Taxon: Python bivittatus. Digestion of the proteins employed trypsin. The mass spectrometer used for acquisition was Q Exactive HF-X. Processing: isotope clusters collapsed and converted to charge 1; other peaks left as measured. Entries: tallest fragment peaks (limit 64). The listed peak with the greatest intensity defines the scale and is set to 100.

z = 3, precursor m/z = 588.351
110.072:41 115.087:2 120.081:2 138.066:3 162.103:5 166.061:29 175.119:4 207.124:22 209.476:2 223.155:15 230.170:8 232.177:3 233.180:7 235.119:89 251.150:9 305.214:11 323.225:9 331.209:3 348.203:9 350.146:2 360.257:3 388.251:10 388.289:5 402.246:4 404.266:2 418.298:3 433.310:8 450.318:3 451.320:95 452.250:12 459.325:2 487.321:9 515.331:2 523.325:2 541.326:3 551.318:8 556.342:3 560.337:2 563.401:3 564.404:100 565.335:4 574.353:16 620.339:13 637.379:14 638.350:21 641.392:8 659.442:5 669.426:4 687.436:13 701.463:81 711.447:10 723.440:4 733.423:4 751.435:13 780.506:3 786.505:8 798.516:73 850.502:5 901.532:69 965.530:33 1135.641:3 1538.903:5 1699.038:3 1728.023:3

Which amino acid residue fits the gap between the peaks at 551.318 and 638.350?
Gap 87.032: serine (S), residue mass 87.032.

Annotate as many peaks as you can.
imm H	110.072
int PH-CO	207.124
int HI-CO	223.155
int PH	235.119
int HI	251.150
cleaved tag	305.214
int PHI	348.203
int DPH	350.146
y1-H2O	433.310
y1	451.320
b1	452.250
b2-CH4SO	487.321
a2	523.325
b2	551.318
y2	564.404
b3-CH4SO	574.353
b3-H2O	620.339
b3	638.350
b4-CH4SO	687.436
y3	701.463
a4	723.440
b4-H2O	733.423
b4	751.435
y4-H2O	780.506
b5-CH4SO	786.505
y4	798.516
b5	850.502
b6-CH4SO	901.532
b6	965.530
b8-CH4SO	1135.641

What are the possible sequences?
[TMTpro]-M[Oxidation]VSIVDPHIK[TMTpro]
Estimated confidence: confident, 99%

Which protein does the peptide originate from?
Neutral alpha-glucosidase AB (GANAB, A0A9F2RC19), residues 424 to 433.

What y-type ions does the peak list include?
y1, y2, y3 and y4.